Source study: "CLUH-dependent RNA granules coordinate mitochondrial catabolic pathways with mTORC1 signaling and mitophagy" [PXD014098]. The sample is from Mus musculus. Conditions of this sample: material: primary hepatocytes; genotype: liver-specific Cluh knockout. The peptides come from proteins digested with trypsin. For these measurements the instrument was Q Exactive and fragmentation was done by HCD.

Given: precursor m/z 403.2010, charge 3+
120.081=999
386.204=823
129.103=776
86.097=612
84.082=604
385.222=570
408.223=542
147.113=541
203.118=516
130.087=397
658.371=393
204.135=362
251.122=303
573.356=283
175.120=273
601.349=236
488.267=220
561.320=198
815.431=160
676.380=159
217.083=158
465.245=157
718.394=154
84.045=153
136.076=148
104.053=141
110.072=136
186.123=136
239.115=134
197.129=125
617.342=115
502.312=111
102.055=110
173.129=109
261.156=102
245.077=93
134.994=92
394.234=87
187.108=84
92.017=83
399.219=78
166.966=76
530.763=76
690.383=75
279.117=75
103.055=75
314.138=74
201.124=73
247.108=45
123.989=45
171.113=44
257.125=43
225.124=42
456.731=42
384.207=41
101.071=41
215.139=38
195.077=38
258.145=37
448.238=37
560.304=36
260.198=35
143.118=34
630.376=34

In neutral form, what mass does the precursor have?
Taking the proton mass 1.00728 off the m/z and then multiplying by 3 gives 1206.581 Da.

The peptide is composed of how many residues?
Residue count: 10.

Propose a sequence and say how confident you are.
FMNPTDQARK (high)

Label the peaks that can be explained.
84.045 is immonium Q-NH3 | 84.082 is immonium K-NH3 | 101.071 is immonium Q | 104.053 is immonium M | 120.081 is immonium F | 129.103 is y1-H2O | 130.087 is y1-NH3 | 147.113 is y1 | 251.122 is a2 | 279.117 is b2 | 314.138 is internal PTD | 399.219 is y7-H2O^2 | 408.223 is y7^2 | 456.731 is y8-NH3^2 | 465.245 is y8^2 | 502.312 is y4 | 530.763 is y9^2 | 617.342 is y5 | 718.394 is y6 | 815.431 is y7

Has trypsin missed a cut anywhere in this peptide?
Yes, 1; the enzyme did not cut after R9.

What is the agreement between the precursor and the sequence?
Calc. m/z 403.2011, error -0.3 ppm.

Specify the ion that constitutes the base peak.
m/z 120.081 corresponds to immonium F, i.e. the immonium ion of phenylalanine.

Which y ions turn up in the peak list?
y1, y4, y5, y6, y7, y8 and y9.